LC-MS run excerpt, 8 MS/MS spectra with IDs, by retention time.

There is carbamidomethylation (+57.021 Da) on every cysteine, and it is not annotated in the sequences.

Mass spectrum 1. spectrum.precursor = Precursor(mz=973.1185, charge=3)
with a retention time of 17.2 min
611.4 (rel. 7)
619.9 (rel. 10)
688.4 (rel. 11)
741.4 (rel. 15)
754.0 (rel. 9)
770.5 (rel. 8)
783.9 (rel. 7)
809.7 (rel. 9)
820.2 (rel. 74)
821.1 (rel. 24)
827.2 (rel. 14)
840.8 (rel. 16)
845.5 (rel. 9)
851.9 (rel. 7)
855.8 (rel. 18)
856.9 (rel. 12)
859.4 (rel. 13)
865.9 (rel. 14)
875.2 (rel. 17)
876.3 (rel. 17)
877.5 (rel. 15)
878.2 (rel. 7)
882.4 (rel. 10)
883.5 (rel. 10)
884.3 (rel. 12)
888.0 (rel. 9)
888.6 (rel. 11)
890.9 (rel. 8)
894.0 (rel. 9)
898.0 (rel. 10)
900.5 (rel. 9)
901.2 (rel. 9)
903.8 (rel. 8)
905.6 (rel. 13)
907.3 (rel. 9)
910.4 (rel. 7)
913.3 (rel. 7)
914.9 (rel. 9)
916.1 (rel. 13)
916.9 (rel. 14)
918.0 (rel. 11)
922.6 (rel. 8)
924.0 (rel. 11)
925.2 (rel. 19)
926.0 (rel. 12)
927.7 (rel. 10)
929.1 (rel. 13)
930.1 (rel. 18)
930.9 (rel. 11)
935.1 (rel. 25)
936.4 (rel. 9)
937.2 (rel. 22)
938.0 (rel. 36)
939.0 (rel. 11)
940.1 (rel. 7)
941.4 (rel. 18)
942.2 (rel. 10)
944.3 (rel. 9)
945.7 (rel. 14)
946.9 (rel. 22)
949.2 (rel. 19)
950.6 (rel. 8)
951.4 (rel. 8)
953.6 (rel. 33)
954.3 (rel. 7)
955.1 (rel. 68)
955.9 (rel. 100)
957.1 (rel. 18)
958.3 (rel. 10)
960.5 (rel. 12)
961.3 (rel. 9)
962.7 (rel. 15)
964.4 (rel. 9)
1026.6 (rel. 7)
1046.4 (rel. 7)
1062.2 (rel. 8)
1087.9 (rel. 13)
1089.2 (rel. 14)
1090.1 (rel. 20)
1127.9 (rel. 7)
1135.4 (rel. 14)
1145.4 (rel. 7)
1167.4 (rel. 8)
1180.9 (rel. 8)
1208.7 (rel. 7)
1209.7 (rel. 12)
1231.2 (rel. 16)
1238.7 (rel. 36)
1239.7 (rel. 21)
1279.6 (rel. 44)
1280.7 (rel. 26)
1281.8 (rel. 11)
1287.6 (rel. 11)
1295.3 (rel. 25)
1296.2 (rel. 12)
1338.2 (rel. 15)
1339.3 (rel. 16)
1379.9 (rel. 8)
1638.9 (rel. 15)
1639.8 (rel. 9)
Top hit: NKPEQGSPGQNAAPSTDPDQQGQQQPGR, 0.99
Modified residues: none; Share of listed intensity explained: 24%; Backbone bonds with an ion: 11 of 27; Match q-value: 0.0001; Taxon: Chlamydomonas reinhardtii
Ions assigned: 741.4 is b7; 770.5 is y7; 820.2 is y15^2+; 855.8 is y16^2+; 890.9 is y17^2+; 1026.6 is y9; 1089.2 is y21^2+; 1167.4 is b23^2+; 1208.7 is b12; 1231.2 is b24^2+; 1238.7 is y11; 1239.7 is y11 13C; 1279.6 is b13; 1280.7 is b13 13C; 1295.3 is b25^2+; 1338.2 is y26^2+; 1638.9 is y15; 1639.8 is y15 13C

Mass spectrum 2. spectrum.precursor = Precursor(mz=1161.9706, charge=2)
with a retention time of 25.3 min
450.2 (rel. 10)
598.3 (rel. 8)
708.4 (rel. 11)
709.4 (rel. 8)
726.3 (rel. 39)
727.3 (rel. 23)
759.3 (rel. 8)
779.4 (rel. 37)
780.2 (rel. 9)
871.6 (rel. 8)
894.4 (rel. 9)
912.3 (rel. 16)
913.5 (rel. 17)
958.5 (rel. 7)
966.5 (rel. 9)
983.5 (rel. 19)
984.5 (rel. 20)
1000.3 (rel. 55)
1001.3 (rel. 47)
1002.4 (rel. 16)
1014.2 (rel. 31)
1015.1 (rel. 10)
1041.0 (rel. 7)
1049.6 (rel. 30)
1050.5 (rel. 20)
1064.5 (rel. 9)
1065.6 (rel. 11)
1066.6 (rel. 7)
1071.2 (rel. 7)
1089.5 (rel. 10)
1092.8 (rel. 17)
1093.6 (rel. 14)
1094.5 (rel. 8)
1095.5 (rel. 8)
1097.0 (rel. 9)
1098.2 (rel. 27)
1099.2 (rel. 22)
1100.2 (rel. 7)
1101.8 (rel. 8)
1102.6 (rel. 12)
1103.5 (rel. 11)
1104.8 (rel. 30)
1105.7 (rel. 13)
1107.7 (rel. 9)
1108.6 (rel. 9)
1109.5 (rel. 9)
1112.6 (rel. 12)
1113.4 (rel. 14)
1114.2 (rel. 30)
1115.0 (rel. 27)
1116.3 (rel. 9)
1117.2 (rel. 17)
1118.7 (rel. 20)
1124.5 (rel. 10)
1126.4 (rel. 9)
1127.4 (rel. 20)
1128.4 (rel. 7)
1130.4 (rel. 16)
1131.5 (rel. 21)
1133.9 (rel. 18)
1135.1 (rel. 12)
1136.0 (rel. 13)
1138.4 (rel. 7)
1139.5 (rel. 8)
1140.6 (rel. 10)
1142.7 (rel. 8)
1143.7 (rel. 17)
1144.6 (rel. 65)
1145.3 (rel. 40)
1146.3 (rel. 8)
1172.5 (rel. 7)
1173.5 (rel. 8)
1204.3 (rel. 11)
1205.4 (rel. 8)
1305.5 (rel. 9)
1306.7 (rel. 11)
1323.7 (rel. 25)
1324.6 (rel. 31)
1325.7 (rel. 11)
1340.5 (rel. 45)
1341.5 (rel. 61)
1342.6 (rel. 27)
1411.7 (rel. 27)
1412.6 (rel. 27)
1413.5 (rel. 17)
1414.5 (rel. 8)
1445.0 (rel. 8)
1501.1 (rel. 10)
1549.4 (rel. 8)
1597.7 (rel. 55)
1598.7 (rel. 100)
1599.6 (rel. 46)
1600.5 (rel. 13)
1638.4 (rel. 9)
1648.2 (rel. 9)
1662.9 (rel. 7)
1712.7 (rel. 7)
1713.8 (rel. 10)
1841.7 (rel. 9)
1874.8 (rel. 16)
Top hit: KPAGEGADGEAPAGDFACGDCDR, 0.99
Modified residues: only the fixed ones; Share of listed intensity explained: 26%; Backbone bonds with an ion: 9 of 22; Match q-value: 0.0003; Taxon: Chlamydomonas reinhardtii
Ions assigned: 450.2 is y3; 708.4 is b8-18; 726.3 is b8; 727.3 is b8 13C; 894.4 is b10-18; 912.3 is b10; 966.5 is b11-17; 983.5 is b11; 1000.3 is y8; 1014.2 is y20^2+; 1049.6 is y21^2+; 1172.5 is y10; 1305.5 is b15-18; 1306.7 is b15-17; 1323.7 is b15; 1340.5 is y12; 1411.7 is y13; 1412.6 is y13 13C; 1597.7 is y15; 1712.7 is y16

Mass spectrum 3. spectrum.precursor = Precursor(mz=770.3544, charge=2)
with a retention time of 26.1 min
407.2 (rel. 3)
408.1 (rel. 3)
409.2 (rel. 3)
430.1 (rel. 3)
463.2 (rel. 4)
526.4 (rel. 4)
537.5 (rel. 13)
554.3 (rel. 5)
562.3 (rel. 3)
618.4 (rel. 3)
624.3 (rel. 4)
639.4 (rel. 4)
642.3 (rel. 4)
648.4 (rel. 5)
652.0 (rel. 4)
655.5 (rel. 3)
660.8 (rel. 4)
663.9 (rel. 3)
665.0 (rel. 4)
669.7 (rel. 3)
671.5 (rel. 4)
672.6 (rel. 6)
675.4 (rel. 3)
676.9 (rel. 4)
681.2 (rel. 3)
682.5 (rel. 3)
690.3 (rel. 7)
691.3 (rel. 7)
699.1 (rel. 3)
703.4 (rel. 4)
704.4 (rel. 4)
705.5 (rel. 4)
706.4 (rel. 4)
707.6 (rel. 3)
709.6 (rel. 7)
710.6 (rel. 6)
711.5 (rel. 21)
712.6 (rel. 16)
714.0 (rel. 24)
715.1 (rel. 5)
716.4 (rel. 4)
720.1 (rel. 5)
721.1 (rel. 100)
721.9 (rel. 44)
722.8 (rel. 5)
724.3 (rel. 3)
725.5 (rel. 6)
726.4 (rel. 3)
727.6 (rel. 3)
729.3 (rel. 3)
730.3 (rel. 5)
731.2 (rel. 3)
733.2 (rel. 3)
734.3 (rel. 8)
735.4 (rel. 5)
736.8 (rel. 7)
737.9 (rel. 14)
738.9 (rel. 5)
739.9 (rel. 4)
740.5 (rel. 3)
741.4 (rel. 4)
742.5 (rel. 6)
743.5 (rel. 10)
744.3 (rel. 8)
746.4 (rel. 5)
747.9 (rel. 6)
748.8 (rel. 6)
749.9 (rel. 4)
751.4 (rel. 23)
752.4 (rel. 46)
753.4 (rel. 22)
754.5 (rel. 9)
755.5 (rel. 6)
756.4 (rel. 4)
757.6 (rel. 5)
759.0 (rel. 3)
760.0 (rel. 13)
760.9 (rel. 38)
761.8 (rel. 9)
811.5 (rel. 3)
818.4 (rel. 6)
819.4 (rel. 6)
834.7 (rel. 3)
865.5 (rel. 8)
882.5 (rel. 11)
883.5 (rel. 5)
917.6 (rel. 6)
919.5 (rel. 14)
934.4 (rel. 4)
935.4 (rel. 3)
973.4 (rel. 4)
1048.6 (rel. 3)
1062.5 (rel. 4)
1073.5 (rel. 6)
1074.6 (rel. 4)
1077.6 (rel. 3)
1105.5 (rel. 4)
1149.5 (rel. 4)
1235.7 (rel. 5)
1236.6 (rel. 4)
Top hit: ATAFSGADGAEVSGGSR, 0.95
Modified residues: none; Share of listed intensity explained: 23%; Backbone bonds with an ion: 7 of 16; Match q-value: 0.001; Taxon: Chlamydomonas reinhardtii
Ions assigned: 463.2 is y5; 562.3 is y6; 691.3 is y7; 703.4 is b8-18; 721.1 is b8; 760.9 is precursor-18^2+; 819.4 is y9; 934.4 is y10; 935.4 is y10 13C; 1062.5 is y12; 1077.6 is b12; 1149.5 is y13

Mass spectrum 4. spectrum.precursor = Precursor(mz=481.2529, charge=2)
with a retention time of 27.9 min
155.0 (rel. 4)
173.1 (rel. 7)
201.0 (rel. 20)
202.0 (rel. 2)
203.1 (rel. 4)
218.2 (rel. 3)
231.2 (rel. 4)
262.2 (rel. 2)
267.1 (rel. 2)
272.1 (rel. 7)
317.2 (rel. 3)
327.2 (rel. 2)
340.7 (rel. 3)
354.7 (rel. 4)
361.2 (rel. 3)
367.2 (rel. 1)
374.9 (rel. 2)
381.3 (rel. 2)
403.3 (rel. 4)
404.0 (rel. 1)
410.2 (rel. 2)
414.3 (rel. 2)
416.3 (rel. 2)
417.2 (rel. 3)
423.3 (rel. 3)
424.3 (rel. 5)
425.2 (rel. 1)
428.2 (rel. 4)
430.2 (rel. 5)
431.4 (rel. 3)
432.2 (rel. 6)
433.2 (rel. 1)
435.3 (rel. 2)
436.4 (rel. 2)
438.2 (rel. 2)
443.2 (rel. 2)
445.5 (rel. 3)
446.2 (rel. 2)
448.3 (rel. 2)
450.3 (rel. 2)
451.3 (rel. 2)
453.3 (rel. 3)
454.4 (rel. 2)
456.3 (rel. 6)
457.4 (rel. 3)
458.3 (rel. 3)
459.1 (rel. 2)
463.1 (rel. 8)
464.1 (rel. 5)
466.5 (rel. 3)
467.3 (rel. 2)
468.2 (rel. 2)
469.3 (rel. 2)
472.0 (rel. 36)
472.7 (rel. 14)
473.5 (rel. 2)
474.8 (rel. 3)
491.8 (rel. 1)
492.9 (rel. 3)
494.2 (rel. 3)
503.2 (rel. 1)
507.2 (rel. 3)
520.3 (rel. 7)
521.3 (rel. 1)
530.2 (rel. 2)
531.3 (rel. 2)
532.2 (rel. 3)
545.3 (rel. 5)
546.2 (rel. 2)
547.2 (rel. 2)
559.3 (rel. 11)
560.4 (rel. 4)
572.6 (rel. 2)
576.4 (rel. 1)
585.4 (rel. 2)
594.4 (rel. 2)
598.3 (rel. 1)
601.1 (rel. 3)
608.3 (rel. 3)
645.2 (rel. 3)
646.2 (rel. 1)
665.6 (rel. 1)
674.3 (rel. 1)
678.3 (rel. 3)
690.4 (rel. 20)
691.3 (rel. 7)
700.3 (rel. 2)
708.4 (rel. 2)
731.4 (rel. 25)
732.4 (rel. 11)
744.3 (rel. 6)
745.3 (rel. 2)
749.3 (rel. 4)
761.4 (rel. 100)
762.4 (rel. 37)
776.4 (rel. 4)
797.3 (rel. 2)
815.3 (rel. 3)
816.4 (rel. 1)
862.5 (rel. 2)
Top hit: AEAMELVAK, 0.99
Modified residues: none; Share of listed intensity explained: 51%; Backbone bonds with an ion: 7 of 8; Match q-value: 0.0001; Taxon: Chlamydomonas reinhardtii
Ions assigned: 173.1 is a2; 201.0 is b2; 218.2 is y2; 272.1 is b3; 317.2 is y3; 430.2 is y4; 472.0 is precursor-18^2+; 532.2 is b5; 559.3 is y5; 560.4 is y5 13C; 645.2 is b6; 646.2 is b6 13C; 690.4 is y6; 691.3 is y6 13C; 761.4 is y7; 762.4 is y7 13C; 815.3 is b8; 816.4 is b8 13C

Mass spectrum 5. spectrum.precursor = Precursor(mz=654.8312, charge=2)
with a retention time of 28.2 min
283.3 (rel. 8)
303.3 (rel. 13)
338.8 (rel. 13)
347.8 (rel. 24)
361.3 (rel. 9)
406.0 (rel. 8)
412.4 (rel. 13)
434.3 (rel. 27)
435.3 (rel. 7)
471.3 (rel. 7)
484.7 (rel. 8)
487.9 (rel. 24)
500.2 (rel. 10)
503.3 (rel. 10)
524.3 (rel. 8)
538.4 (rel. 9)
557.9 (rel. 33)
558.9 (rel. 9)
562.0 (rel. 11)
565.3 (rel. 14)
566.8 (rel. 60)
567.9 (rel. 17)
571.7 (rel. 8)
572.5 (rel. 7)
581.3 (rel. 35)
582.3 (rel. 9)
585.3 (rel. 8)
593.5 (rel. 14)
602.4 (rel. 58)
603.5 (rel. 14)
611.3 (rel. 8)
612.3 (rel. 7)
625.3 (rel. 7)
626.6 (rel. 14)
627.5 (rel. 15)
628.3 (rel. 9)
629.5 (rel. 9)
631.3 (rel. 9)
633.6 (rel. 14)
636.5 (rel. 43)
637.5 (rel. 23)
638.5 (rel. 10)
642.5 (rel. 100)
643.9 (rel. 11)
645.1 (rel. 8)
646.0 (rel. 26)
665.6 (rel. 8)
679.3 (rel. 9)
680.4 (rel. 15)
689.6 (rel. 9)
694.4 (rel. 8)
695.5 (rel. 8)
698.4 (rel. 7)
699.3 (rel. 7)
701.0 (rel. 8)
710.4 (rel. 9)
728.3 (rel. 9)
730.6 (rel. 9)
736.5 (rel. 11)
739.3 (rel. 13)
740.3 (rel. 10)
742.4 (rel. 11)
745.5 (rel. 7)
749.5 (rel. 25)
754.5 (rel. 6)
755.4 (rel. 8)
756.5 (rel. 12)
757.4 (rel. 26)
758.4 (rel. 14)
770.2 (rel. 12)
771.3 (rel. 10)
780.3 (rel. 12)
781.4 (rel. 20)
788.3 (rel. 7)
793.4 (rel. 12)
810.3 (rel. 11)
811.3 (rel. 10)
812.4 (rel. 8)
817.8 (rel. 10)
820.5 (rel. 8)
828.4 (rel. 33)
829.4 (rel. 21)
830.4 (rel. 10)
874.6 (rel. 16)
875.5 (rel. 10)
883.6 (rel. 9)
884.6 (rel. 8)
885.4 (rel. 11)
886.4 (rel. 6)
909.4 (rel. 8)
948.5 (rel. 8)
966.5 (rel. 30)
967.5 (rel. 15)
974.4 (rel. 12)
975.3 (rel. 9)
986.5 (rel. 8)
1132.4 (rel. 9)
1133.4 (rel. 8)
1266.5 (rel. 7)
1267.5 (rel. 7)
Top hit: GEGVGQTVGYSVR, 0.90
Modified residues: none; Share of listed intensity explained: 16%; Backbone bonds with an ion: 8 of 12; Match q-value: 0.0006; Taxon: Chlamydomonas reinhardtii
Ions assigned: 361.3 is y3; 524.3 is y4; 562.0 is y11^2+; 581.3 is y5; 582.3 is y5 13C; 611.3 is b7-18; 629.5 is b7; 646.0 is precursor-18^2+; 680.4 is y6; 710.4 is b8-18; 728.3 is b8; 781.4 is y7; 909.4 is y8; 966.5 is y9; 967.5 is y9 13C

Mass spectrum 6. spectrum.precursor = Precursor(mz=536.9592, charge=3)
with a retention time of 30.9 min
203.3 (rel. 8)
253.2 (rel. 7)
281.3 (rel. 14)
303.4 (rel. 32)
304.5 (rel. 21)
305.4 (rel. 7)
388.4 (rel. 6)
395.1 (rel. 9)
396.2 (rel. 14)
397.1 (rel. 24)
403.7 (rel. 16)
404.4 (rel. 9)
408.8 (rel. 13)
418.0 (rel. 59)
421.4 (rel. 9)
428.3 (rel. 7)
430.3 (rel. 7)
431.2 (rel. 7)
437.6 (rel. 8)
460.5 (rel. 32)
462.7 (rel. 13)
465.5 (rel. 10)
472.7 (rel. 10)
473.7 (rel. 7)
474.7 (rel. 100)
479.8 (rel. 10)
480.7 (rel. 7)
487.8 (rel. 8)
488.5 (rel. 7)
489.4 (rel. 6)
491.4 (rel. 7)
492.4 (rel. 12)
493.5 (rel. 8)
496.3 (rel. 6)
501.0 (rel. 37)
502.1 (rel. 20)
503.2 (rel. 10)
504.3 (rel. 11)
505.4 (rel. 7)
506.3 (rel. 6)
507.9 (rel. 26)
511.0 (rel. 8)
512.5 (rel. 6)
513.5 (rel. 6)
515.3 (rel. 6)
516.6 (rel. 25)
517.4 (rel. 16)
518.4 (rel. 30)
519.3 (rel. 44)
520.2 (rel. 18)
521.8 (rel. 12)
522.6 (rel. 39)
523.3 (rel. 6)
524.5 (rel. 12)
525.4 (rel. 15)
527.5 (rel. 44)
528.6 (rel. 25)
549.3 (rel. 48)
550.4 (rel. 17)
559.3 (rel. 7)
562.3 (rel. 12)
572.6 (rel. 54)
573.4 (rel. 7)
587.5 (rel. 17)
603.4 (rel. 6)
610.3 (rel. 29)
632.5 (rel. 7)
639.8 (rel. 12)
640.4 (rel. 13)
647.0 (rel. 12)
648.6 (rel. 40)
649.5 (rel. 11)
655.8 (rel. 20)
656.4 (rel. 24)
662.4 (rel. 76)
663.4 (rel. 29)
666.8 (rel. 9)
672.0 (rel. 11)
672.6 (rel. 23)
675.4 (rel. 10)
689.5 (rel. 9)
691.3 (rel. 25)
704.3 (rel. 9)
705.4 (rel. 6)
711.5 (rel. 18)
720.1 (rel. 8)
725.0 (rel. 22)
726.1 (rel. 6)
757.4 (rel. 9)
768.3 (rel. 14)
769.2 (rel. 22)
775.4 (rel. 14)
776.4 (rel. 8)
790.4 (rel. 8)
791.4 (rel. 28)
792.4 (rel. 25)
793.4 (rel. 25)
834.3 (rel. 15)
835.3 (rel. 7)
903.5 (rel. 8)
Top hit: GLQHSSSHIIGFGIR, 0.99
Modified residues: none; Share of listed intensity explained: 27%; Backbone bonds with an ion: 9 of 14; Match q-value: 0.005
Ions assigned: 388.4 is y7^2+; 418.0 is b8^2+; 474.7 is b9^2+; 492.4 is y4; 523.3 is b5; 549.3 is y5; 550.4 is y5 13C; 559.3 is b11^2+; 587.5 is y11^2+; 610.3 is b6; 655.8 is y12^2+; 662.4 is y6; 663.4 is y6 13C; 720.1 is y13^2+; 775.4 is y7; 834.3 is b8; 835.3 is b8 13C

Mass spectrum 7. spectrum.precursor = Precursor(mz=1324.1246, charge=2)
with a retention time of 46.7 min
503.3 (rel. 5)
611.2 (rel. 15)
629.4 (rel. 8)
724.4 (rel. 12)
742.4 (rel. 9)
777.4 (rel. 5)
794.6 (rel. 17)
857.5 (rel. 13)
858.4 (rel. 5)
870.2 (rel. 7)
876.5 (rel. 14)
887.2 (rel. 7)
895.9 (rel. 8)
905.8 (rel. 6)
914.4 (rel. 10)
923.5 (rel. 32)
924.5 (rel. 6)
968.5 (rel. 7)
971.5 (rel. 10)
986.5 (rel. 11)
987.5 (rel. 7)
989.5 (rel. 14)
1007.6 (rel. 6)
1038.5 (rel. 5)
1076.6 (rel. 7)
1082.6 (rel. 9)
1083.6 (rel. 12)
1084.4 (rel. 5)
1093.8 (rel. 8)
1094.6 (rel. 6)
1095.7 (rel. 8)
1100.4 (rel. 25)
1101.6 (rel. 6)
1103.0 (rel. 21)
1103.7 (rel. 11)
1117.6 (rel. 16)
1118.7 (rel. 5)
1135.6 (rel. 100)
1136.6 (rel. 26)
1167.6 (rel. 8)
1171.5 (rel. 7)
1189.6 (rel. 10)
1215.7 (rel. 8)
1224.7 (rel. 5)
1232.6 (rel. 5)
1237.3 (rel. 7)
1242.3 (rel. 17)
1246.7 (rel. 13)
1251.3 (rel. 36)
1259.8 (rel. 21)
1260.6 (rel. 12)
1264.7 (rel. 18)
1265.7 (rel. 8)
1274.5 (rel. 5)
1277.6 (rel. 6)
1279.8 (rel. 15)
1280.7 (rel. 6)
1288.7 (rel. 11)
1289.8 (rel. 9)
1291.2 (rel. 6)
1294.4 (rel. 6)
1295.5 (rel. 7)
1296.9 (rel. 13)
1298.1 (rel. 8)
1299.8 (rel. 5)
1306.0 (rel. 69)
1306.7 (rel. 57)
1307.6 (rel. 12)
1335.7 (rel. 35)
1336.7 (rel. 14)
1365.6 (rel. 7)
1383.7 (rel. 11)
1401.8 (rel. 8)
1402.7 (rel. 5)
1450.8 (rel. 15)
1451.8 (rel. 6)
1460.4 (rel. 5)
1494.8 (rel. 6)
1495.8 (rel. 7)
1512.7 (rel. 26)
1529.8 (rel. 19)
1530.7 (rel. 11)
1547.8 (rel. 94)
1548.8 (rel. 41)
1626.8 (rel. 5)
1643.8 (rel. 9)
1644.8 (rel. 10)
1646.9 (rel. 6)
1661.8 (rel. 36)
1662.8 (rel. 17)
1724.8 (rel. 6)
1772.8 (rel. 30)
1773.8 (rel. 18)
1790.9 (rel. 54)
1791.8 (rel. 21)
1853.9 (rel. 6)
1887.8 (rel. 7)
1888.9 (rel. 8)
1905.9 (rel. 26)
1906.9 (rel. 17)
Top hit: EALEWLDENPDAEPDEYKDKLK, 0.99
Modified residues: none; Share of listed intensity explained: 65%; Backbone bonds with an ion: 17 of 21; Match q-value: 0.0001; Taxon: Chlamydomonas reinhardtii
Ions assigned: 503.3 is y4; 611.2 is b5-18; 629.4 is b5; 724.4 is b6-18; 742.4 is b6; 777.4 is y6-17; 794.6 is y6; 857.5 is b7; 858.4 is b7 13C; 895.9 is y15^2+; 923.5 is y7; 924.5 is y7 13C; 968.5 is b8-18; 986.5 is b8; 987.5 is b8 13C; 1038.5 is y8; 1082.6 is b9-18; 1083.6 is b9-17; 1084.4 is b9-17 13C; 1100.4 is b9; 1101.6 is b9 13C; 1103.0 is y18^2+; 1117.6 is y9-18; 1118.7 is y9-18 13C; 1135.6 is y9; 1136.6 is y9 13C; 1167.6 is y19^2+; 1246.7 is y10-18; 1251.3 is b21^2+; 1259.8 is y21^2+; 1264.7 is y10; 1265.7 is y10 13C; 1295.5 is b11-17; 1335.7 is y11; 1336.7 is y11 13C; 1365.6 is b12-18; 1383.7 is b12; 1450.8 is y12; 1451.8 is y12 13C; 1494.8 is b13-18; 1512.7 is b13; 1529.8 is y13-18; 1547.8 is y13; 1548.8 is y13 13C; 1643.8 is y14-18; 1661.8 is y14; 1662.8 is y14 13C; 1724.8 is b15; 1790.9 is y15; 1791.8 is y15 13C; 1853.9 is b16; 1887.8 is y16-18; 1905.9 is y16; 1906.9 is y16 13C

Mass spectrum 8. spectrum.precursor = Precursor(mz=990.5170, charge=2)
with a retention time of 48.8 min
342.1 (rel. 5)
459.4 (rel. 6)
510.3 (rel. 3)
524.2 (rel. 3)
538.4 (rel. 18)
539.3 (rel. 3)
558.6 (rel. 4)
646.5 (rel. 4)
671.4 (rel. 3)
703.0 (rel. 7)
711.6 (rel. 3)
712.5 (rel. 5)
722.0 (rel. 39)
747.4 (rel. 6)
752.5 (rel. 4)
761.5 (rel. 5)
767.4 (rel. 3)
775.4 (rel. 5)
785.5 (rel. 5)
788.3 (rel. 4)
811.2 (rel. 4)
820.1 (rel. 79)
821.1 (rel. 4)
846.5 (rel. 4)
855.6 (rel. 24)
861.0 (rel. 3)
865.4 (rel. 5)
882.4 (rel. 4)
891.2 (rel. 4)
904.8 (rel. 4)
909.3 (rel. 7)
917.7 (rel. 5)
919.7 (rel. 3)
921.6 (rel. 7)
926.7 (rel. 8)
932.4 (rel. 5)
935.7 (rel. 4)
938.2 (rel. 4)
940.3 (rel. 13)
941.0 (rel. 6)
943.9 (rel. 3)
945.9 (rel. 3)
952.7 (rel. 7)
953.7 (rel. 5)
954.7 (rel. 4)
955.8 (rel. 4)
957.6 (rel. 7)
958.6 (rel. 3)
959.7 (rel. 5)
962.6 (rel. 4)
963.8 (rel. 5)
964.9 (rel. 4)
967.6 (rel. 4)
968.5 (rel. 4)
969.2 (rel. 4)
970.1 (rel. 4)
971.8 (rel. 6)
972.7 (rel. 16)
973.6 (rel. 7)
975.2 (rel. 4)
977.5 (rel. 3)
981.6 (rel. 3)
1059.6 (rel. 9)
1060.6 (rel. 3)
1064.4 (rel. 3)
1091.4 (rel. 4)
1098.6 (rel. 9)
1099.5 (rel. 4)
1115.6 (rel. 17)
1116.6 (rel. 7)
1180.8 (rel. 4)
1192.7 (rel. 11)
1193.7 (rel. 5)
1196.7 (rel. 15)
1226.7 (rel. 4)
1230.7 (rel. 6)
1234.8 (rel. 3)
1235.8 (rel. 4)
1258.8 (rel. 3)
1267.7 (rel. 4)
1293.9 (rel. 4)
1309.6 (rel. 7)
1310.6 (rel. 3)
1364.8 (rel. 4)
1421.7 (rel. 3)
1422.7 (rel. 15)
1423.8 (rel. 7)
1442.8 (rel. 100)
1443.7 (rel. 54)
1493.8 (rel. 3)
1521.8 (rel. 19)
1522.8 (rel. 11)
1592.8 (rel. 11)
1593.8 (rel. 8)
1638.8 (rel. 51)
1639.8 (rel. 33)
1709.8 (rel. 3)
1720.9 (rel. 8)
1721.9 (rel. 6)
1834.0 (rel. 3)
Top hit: ATSLWNDRDSYLVAQIK, 0.90
Modified residues: none; Share of listed intensity explained: 15%; Backbone bonds with an ion: 8 of 16; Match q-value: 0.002; Taxon: Chlamydomonas reinhardtii
Ions assigned: 459.4 is y4; 671.4 is y6; 788.3 is b7; 921.6 is y8; 1059.6 is b9; 1060.6 is b9 13C; 1192.7 is y10; 1193.7 is y10 13C; 1309.6 is b11; 1310.6 is b11 13C; 1421.7 is y12; 1422.7 is b12; 1423.8 is b12 13C; 1493.8 is a13; 1521.8 is b13; 1522.8 is b13 13C; 1592.8 is b14; 1593.8 is b14 13C; 1834.0 is b16

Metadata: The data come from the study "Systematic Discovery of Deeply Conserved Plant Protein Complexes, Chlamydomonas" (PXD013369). The sample analysed here came from Chlamydomonas reinhardtii. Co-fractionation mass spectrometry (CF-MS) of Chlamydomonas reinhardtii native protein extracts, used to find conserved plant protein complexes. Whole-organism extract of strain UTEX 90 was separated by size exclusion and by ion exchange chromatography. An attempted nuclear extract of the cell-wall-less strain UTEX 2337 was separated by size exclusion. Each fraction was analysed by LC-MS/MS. Experimental condition: run type: fraction series; material: whole cells; fraction: 50. Enzyme: trypsin. Fragmentation used: CID. The fragment scans are low resolution (about ±0.5 m/z).